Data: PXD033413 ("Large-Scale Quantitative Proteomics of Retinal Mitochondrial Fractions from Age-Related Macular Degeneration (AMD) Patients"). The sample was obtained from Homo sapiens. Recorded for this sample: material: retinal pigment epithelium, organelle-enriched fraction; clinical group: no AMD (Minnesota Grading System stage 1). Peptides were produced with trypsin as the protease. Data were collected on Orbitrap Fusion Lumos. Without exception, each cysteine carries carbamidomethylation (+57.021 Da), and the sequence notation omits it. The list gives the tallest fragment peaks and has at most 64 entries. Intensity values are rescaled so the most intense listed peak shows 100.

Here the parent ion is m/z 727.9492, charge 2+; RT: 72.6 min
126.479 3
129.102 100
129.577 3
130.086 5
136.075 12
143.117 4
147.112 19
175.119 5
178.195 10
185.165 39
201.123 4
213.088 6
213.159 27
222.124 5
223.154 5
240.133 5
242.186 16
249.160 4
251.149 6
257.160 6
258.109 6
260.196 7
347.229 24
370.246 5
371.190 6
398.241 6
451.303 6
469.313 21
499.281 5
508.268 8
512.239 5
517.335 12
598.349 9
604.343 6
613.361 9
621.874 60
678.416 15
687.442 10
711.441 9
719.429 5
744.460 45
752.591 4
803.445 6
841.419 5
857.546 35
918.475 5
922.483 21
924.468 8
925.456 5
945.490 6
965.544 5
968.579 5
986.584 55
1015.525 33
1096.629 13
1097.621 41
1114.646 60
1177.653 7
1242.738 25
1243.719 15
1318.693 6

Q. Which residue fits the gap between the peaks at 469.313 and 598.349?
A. Gap: 129.036 | Match: glutamate (E) | Residue mass: 129.043

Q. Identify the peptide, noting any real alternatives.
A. VLKQELGGLGISIK
Certainty: 99%
Runners-up: nothing close

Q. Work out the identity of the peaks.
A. 129.102 y1-18; 130.086 y1-17; 147.112 y1; 185.165 a2; 201.123 int IS; 213.159 b2; 242.186 y2-18; 257.160 int KQ; 258.109 int QE; 260.196 y2; 347.229 y3; 370.246 int LKQ; 371.190 int QEL; 451.303 b4-18; 469.313 b4; 517.335 y5; 598.349 b5; 613.361 y12-17(2+); 621.874 y12(2+); 678.416 y13(2+); 687.442 y7; 711.441 b6; 719.429 prec-17(2+); 744.460 y8; 857.546 y9; 968.579 y10-18; 986.584 y10; 1096.629 y11-18; 1097.621 y11-17; 1114.646 y11; 1242.738 y12